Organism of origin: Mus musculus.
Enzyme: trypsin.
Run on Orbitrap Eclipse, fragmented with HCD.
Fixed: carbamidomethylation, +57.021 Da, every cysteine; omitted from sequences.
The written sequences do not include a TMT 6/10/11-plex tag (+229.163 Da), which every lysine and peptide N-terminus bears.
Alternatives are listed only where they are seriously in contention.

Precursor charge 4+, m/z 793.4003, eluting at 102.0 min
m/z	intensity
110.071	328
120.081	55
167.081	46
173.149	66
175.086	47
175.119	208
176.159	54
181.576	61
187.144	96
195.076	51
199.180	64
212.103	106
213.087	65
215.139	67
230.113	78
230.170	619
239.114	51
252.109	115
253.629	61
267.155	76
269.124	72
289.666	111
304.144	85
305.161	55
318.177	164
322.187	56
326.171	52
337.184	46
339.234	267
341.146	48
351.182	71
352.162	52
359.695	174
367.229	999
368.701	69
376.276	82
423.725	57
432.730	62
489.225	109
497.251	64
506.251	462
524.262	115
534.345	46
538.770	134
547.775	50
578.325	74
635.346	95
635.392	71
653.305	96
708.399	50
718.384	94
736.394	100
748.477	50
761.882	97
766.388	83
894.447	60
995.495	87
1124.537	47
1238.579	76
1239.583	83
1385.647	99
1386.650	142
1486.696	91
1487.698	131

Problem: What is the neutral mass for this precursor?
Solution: M = (m/z − 1.00728) × 4 = 3169.572 Da.

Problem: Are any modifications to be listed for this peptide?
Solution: Yes. To report: oxidation on W22.

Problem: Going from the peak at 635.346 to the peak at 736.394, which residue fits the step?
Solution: The gap is 101.048, which matches threonine (T), residue mass 101.048.

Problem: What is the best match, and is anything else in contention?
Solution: HPNGTQETILLNHTFNETQIEW[+15.9949]FR, probability 90%

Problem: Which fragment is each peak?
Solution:
  110.07 immonium H
  120.08 immonium F
  175.12 y1
  187.14 int TI-CO
  212.10 int PN
  215.14 int TI
  230.11 int TQ
  230.17 intact tag
  239.11 int HT
  252.11 int NH
  269.12 int PNG
  289.67 b3²⁺
  305.16 y2-NH3
  318.18 b4²⁺
  322.19 y2
  339.23 a1
  359.70 b5-H2O²⁺
  367.23 b1
  368.70 b5²⁺
  423.73 b6-H2O²⁺
  432.73 b6²⁺
  497.25 b7²⁺
  506.25 y3-H2O
  524.26 y3
  538.77 b8-H2O²⁺
  547.78 b8²⁺
  578.33 b3
  635.35 b4
  653.31 y4
  708.40 b11-H2O²⁺
  718.38 b5-H2O
  736.39 b5
  766.39 y5
  894.45 y6
  995.50 y7
  1124.54 y8
  1238.58 y9
  1239.58 y9 M+1
  1385.65 y10
  1386.65 y10 M+1
  1486.70 y11
  1487.70 y11 M+1

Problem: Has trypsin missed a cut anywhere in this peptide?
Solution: Missed cleavages: none.

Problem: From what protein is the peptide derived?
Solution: Aconitate hydratase, mitochondrial (Aco2, Q99KI0), residues 744 to 767.

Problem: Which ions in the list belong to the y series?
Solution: y1, y2, y3, y4, y5, y6, y7, y8, y9, y10 and y11.

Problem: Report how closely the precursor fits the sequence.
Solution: Against the calculated m/z of 793.4019, the error is -2.0 ppm.